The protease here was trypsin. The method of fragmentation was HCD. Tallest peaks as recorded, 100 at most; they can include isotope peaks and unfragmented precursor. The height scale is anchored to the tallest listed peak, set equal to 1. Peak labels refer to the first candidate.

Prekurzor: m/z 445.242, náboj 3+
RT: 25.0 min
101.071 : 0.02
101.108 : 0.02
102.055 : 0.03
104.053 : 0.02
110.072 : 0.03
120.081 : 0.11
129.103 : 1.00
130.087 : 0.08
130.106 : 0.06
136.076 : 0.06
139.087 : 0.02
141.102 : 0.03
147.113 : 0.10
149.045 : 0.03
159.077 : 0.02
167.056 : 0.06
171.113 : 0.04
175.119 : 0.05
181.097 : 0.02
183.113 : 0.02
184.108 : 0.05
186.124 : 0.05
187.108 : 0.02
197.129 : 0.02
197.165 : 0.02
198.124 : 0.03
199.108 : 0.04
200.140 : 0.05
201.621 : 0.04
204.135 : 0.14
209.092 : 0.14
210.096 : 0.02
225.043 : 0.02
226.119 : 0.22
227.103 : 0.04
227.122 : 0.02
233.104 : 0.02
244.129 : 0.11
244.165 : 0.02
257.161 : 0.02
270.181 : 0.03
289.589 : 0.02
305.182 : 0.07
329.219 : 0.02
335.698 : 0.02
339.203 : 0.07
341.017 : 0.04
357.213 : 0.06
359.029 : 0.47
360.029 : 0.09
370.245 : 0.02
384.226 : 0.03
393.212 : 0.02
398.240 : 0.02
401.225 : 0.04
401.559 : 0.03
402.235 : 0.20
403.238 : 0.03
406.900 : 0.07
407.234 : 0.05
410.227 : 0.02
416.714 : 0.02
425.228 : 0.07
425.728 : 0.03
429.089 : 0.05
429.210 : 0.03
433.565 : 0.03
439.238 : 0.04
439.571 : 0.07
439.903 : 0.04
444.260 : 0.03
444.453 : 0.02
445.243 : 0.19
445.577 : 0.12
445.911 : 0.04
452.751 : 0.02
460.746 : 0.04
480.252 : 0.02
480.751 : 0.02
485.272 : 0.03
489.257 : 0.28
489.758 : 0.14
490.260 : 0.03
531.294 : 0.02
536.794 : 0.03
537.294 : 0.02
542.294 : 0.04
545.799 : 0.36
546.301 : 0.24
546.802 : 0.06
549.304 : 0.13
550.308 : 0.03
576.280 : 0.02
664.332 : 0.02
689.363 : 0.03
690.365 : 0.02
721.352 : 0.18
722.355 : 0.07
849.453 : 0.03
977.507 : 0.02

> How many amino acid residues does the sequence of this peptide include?
The peptide is 13 residues long.

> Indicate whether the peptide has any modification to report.
No, there is none to report.

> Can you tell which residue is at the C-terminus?
The residue is lysine (K).

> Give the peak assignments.
147.113 y1 +K, 204.135 y2 +G, 305.182 y3 +T, 402.235 y4 +P, 201.621 y4++, 549.304 y5 +F, 664.332 y6 +D, 721.352 y7 +G, 849.453 y8 +K, 425.228 y8++, 460.746 y9++ +A, 977.507 y10 +G, 489.257 y10++, 545.799 y11++ +L, 406.900 y12+++ +K, 244.129 b2 +DK, 357.213 b3 +L, 485.272 b5 +GA, 335.698 b7++ +KG, 393.212 b8++ +D, 129.103 y1-H2O, 130.087 y1-NH3, 186.124 y2-H2O, 187.108 y2-NH3, 384.226 y4-H2O, 531.294 y5-H2O, 416.714 y8-NH3++, 480.252 y10-H2O++, 536.794 y11-H2O++, 226.119 b2-H2O, 227.103 b2-NH3, 339.203 b3-H2O, 199.108 b4-NH3++, 329.219 a3, 439.238 precursor-H2O+++, 439.571 precursor-NH3+++, 445.243 precursor+++, 159.077 int TG, 171.113 int LG, 200.140 int AK, 257.161 int GAK, 370.245 int KLGA, 101.108 imm K, 120.081 imm F, 130.106 y1-H2O isotope, 227.122 b2-H2O isotope, 403.238 y4 isotope, 407.234 y12+++ isotope, 425.728 y8++ isotope, 439.903 precursor-NH3+++ isotope, 445.577 precursor+++ isotope, 445.911 precursor+++ 2nd isotope, 480.751 y10-H2O++ isotope, 489.758 y10++ isotope, 490.260 y10++ 2nd isotope, 537.294 y11-H2O++ isotope, 546.301 y11++ isotope, 546.802 y11++ 2nd isotope, 550.308 y5 isotope, 722.355 y7 isotope

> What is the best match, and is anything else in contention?
DKLGAKGDFPTGK (confidence 99%)